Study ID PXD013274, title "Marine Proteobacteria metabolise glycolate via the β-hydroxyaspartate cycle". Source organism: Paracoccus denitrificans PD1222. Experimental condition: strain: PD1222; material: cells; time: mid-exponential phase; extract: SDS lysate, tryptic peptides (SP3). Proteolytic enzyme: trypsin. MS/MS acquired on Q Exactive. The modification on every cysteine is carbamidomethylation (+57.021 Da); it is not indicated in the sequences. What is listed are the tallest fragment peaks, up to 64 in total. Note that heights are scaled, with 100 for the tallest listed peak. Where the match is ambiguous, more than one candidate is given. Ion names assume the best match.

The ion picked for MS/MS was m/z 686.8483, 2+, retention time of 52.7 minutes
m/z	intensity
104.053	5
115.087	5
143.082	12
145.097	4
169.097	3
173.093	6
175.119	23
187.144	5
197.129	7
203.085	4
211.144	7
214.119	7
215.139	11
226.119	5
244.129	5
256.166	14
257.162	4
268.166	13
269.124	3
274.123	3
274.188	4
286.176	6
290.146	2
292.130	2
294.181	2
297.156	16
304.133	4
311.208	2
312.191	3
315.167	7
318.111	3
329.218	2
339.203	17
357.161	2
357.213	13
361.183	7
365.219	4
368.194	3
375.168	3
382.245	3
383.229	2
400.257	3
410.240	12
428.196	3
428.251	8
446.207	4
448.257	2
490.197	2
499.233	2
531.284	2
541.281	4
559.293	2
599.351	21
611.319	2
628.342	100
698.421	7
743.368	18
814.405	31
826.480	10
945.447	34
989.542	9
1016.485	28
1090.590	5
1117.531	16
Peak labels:
mz,ion
175.12,y1
290.15,y2
361.18,y3
531.28,y5
628.34,y6
743.37,y7
814.41,y8
945.45,y9
1016.49,y10
1117.53,y11
143.08,b2
256.17,b3
357.21,b4
428.25,b5
559.29,b6
611.32,y6-NH3
339.20,b4-H2O
410.24,b5-H2O
541.28,b6-H2O
115.09,a2
329.22,a4
400.26,a5
145.10,int(TA-CO)
169.10,int(PA)
173.09,int(TA)
187.14,int(LT-CO)
197.13,int(LT-H2O)
203.09,int(AM)
215.14,int(LT)
268.17,int(PAV)
274.12,int(AMA)
286.18,int(ALT)
304.13,int(TAM)
318.11,int(MAD)
375.17,int(TAMA)
104.05,immonium M
Match: AALTAMADPAVADR (very strong, 99%)
Modified residues: none
Protein match: Uncharacterized protein UPF0065 (Pden_4401, A1BAC1)
Protein positions: 269-282
Precursor neutral mass: 1371.682 Da